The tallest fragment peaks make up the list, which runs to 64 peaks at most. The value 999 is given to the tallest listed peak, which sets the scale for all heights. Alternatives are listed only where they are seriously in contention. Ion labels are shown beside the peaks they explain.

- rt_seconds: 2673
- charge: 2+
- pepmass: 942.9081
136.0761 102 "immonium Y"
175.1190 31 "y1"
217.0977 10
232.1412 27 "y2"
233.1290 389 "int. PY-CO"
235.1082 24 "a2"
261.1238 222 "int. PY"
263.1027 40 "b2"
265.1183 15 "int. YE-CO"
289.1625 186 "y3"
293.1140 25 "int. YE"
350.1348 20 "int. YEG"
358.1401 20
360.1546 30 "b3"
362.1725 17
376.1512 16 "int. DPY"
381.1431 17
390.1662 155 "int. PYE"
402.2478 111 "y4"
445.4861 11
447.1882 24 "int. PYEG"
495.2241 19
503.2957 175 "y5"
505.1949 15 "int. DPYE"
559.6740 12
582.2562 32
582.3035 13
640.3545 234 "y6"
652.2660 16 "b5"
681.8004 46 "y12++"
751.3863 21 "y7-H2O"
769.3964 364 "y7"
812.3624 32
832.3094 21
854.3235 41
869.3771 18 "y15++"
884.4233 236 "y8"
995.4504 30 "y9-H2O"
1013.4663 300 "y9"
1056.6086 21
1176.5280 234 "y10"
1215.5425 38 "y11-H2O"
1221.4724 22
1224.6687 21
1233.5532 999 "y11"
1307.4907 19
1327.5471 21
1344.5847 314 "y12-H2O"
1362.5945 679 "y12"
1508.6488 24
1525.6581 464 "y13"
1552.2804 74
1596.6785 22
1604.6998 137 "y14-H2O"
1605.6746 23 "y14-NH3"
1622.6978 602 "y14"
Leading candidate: FDPYEGYEDEHTIGGR [99%]
Mods: none
Calculated mass: 1883.7962 Da
Precursor error: +2.9 ppm
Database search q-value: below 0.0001
Protein match: Putative peptidase (ygeY, A0A0B7GUD4)
Order taken from the database: none

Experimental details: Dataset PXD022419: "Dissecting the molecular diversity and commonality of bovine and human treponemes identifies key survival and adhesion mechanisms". Recorded for this sample: organism: Treponema phagedenis; material: cell pellet. Cleavage enzyme: trypsin. The spectra were recorded on Q Exactive.